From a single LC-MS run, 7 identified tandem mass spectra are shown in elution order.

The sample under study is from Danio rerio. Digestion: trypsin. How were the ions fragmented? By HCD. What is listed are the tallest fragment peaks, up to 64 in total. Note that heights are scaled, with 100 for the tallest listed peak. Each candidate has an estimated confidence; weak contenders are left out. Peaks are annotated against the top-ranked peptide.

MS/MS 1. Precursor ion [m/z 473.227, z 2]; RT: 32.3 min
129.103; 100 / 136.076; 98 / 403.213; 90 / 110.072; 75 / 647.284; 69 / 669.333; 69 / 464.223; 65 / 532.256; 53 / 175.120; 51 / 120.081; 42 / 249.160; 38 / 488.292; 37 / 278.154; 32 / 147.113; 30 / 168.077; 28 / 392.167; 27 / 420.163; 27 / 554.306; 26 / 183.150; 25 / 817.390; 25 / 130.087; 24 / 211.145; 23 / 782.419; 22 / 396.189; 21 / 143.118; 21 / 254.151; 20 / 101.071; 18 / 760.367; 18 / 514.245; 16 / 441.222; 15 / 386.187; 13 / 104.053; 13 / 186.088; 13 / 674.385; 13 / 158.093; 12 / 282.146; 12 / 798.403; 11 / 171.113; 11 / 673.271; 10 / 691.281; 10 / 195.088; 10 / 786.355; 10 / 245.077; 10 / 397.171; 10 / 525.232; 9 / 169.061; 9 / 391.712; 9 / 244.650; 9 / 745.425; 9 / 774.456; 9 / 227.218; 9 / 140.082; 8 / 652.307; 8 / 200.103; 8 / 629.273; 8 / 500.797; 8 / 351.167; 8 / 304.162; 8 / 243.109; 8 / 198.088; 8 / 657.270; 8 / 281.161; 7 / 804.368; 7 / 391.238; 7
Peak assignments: 175.12 y1+ +R, 403.21 y3+ +PM, 532.26 y4+ +E, 647.28 y5+ +D, 760.37 y6+ +I, 817.39 y7+ +G, 186.09 b2+ +QG, 386.19 y3-NH3+, 514.25 y4-H2O+, 629.27 y5-H2O+, 168.08 b2-H2O+, 169.06 b2-NH3+, 281.16 b3-H2O+, 282.15 b3-NH3+, 396.19 b4-H2O+, 397.17 b4-NH3+, 525.23 b5-H2O+, 101.07 a1+, 158.09 a2+, 464.22 prec-H2O++, 104.05 M immonium
Candidates:
1) QGIDEPMR, 99%
Intensity explained: 37%
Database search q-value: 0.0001

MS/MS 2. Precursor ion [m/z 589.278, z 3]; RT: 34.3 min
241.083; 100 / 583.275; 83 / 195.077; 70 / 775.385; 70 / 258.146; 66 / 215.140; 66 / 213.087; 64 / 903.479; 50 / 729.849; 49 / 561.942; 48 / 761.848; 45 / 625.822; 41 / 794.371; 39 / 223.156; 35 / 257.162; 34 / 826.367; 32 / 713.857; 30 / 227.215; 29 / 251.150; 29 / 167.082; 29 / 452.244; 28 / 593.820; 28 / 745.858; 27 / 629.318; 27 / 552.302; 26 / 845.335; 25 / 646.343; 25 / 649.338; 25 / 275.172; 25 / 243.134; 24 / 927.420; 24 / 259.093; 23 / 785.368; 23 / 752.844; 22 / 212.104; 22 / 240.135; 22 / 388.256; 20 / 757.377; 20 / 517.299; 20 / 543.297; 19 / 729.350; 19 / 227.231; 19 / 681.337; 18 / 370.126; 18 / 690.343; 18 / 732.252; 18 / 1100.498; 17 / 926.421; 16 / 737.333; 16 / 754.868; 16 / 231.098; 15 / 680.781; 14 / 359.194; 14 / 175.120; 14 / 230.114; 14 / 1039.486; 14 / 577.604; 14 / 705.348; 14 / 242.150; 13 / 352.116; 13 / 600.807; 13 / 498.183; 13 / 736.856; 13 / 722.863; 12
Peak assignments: 275.17 y2+ +QK, 388.26 y3+ +L, 517.30 y4+ +E, 646.34 y5+ +E, 775.39 y6+ +E, 903.48 y7+ +K, 452.24 y7++, 552.30 y9++ +SL, 625.82 y10++ +M[Oxidation], 690.34 y11++ +E, 754.87 y12++ +E, 257.16 y2-H2O+, 258.15 y2-NH3+, 629.32 y5-NH3+, 757.38 y6-H2O+, 543.30 y9-H2O++, 593.82 y10-CH4SO++, 681.34 y11-H2O++, 722.86 y12-CH4SO++, 745.86 y12-H2O++, 241.08 b2-NH3+, 370.13 b3-NH3+, 498.18 b4-H2O+, 732.25 b6-H2O+, 845.34 b7-H2O+, 680.78 b11-H2O++, 737.33 b12-H2O++, 230.11 a2+, 583.28 prec-H2O+++, 215.14 int(EL-CO), 231.10 int(EE-CO), 242.15 int(LQ), 243.13 int(EL), 259.09 int(EE)
Candidates:
1) QEEEM[Oxidation]SLKEEELQK, 99%
Intensity explained: 56%
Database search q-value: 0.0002

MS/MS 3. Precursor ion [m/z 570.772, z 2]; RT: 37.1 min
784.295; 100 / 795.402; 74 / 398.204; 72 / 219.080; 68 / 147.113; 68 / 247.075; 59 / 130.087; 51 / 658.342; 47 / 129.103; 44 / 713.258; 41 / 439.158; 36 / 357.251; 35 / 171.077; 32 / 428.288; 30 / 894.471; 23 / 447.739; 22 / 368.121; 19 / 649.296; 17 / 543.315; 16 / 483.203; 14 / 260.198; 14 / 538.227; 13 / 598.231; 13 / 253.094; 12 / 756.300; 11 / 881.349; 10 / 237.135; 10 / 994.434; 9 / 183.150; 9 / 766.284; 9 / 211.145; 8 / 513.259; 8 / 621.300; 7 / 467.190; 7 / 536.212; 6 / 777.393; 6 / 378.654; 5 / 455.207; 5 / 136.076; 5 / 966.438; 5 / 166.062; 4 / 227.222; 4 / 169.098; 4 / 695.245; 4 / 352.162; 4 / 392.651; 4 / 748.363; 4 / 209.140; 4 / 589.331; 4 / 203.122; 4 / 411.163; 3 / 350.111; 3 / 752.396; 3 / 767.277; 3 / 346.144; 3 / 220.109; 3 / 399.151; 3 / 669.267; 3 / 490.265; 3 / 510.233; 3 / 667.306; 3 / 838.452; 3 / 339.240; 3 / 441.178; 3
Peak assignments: 147.11 y1+ +K, 260.20 y2+ +L, 357.25 y3+ +P, 428.29 y4+ +A, 543.32 y5+ +D, 658.34 y6+ +D, 795.40 y7+ +H, 398.20 y7++, 894.47 y8+ +V, 447.74 y8++, 513.26 y9++ +M, 247.08 b2+ +DM, 346.14 b3+ +V, 483.20 b4+ +H, 598.23 b5+ +D, 713.26 b6+ +D, 784.30 b7+ +A, 392.65 b7++, 881.35 b8+ +P, 441.18 b8++, 994.43 b9+ +L, 129.10 y1-H2O+, 130.09 y1-NH3+, 339.24 y3-H2O+, 777.39 y7-H2O+, 695.25 b6-H2O+, 766.28 b7-H2O+, 219.08 a2+, 455.21 a4+, 756.30 a7+, 966.44 a9+, 169.10 int(AP), 183.15 int(PL-CO), 209.14 int(VH-CO), 211.15 int(PL), 237.14 int(VH), 253.09 int(HD), 352.16 int(VHD), 368.12 int(HDD), 399.15 int(DDAP), 439.16 int(HDDA), 467.19 int(VHDD)
Candidates:
1) DMVHDDAPLK, 99%
Intensity explained: 88%
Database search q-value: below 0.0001

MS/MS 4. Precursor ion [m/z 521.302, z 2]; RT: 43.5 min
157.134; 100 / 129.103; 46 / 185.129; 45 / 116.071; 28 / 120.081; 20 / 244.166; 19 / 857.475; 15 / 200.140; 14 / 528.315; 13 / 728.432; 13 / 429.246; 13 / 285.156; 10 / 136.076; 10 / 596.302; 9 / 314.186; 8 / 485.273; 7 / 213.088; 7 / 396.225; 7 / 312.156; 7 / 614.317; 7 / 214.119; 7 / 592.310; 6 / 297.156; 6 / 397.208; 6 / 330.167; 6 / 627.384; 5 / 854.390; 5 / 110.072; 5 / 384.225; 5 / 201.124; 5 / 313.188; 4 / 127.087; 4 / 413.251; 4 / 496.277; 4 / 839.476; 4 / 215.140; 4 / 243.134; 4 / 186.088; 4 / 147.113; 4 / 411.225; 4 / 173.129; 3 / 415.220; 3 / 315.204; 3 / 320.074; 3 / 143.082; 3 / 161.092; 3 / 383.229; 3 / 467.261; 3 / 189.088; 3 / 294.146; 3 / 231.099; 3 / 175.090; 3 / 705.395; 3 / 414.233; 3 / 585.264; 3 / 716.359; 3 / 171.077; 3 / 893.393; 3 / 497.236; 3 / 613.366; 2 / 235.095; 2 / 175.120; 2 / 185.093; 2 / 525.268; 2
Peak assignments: 116.07 y1+ +P, 244.17 y2+ +K, 315.20 y3+ +A, 429.25 y4+ +N, 528.32 y5+ +V, 627.38 y6+ +V, 728.43 y7+ +T, 857.48 y8+ +E, 185.13 b2+ +AL, 415.22 b4+ +ET, 397.21 b4-H2O+, 496.28 b5-H2O+, 157.13 a2+, 173.13 int(TV-CO), 186.09 int(NA), 200.14 int(AK), 201.12 int(TV), 213.09 int(ET-H2O), 214.12 int(VN), 215.14 int(LE-CO), 231.10 int(ET), 243.13 int(LE), 285.16 int(VNA), 312.16 int(ETV-H2O), 313.19 int(VVN), 314.19 int(NAK), 330.17 int(ETV), 384.23 int(VVNA), 413.25 int(VNAK), 414.23 int(TVVN)
Candidates:
1) ALETVVNAKP, 99%
Intensity explained: 65%
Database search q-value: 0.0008

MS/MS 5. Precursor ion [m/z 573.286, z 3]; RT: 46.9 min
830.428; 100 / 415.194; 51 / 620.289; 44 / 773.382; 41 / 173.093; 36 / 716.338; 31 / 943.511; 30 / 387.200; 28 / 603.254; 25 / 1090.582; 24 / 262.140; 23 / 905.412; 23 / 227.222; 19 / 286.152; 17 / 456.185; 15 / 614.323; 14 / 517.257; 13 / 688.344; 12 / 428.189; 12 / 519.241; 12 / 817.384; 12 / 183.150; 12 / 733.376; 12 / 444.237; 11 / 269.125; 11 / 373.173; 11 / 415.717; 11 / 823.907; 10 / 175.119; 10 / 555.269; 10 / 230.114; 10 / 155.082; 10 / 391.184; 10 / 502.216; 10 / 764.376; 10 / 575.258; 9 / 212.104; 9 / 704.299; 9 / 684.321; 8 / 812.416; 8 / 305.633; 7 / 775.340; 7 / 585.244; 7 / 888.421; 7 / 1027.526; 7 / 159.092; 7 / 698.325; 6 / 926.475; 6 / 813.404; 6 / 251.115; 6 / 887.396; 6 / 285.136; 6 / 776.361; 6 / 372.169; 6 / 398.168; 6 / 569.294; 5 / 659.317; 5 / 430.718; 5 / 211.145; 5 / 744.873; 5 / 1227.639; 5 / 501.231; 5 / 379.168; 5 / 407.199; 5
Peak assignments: 262.14 y2+ +DK, 391.18 y3+ +E, 519.24 y4+ +Q, 620.29 y5+ +T, 733.38 y6+ +I, 830.43 y7+ +P, 415.72 y7++, 943.51 y8+ +L, 1090.58 y9+ +F, 1227.64 y10+ +H, 614.32 y10++, 744.87 y13++ +SSS, 773.38 y14++ +G, 823.91 y15++ +T, 173.09 b2+ +AT, 230.11 b3+ +G, 775.34 b8+, 888.42 b9+ +L, 373.17 y3-H2O+, 501.23 y4-H2O+, 502.22 y4-NH3+, 812.42 y7-H2O+, 813.40 y7-NH3+, 764.38 y14-H2O++, 155.08 b2-H2O+, 212.10 b3-H2O+, 305.63 b7-H2O++, 379.17 b8-H2O++, 183.15 int(LP-CO), 211.15 int(LP), 285.14 int(HF), 372.17 int(SHF), 569.29 int(PITQE), 684.32 int(PITQED)
Candidates:
1) ATGSSSHFLPITQEDK, 99%
Intensity explained: 57%
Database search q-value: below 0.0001

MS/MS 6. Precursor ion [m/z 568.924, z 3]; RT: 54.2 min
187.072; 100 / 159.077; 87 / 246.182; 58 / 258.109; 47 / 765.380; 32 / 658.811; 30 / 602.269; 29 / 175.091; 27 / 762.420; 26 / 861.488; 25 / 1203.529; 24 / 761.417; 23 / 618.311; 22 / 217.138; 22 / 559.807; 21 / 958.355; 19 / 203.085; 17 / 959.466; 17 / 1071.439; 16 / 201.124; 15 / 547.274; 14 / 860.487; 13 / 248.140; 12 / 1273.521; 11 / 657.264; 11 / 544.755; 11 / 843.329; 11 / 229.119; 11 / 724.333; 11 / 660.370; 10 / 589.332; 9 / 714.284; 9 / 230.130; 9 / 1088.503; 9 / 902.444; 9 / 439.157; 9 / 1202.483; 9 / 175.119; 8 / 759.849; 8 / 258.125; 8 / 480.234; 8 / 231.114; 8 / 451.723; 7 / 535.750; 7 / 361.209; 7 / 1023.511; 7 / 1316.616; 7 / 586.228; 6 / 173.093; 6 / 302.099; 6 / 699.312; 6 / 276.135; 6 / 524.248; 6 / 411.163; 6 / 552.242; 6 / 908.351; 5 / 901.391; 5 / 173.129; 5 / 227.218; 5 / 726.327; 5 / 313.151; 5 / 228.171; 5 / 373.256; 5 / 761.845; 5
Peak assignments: 246.18 y2+ +VK, 361.21 y3+ +D, 547.27 y5+ +GE, 618.31 y6+ +A, 765.38 y7+ +F, 902.44 y8+ +H, 451.72 y8++, 959.47 y9+ +G, 480.23 y9++, 1088.50 y10+ +E, 544.76 y10++, 1203.53 y11+ +D, 602.27 y11++, 1316.62 y12+ +I, 658.81 y12++, 724.33 y13++ +M, 759.85 y14++ +A, 187.07 b2+ +GE, 258.11 b3+ +A, 228.17 y2-H2O+, 535.75 y10-H2O++, 159.08 a2+, 175.09 int(AM-CO), 201.12 int(ID-CO), 203.09 int(AM), 229.12 int(ID), 276.14 int(FAG), 302.10 int(DEG), 439.16 int(DEGH)
Candidates:
1) GEAMIDEGHFAGEDVK, 99%
Intensity explained: 64%
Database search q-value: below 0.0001

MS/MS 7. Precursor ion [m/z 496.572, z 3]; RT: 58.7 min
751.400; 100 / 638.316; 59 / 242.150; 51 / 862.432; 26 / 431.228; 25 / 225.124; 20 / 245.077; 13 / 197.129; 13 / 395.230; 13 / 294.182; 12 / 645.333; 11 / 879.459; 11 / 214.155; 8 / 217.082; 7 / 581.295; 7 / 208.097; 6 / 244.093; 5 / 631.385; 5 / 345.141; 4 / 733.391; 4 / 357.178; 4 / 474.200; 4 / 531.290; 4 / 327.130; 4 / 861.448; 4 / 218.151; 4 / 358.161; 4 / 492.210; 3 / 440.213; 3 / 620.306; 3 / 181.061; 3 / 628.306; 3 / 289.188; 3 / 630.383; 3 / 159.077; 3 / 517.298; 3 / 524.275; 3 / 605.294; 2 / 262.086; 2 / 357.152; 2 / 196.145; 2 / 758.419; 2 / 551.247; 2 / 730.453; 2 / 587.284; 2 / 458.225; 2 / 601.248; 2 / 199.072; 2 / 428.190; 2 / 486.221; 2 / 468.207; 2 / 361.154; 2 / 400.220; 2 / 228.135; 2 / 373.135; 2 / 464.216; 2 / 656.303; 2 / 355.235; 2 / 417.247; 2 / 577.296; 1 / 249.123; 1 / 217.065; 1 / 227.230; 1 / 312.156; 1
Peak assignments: 218.15 y2+ +AK, 289.19 y3+ +A, 417.25 y4+ +Q, 531.29 y5+ +N, 645.33 y6+ +N, 758.42 y7+ +I, 245.08 b2+ +DE, 358.16 b3+ +L, 486.22 b4+ +Q, 601.25 b5+ +D, 400.22 y4-NH3+, 628.31 y6-NH3+, 468.21 b4-H2O+, 217.08 a2+, 458.23 a4+
Candidates:
1) DELQDEINNQAAK, 90%
Intensity explained: 12%
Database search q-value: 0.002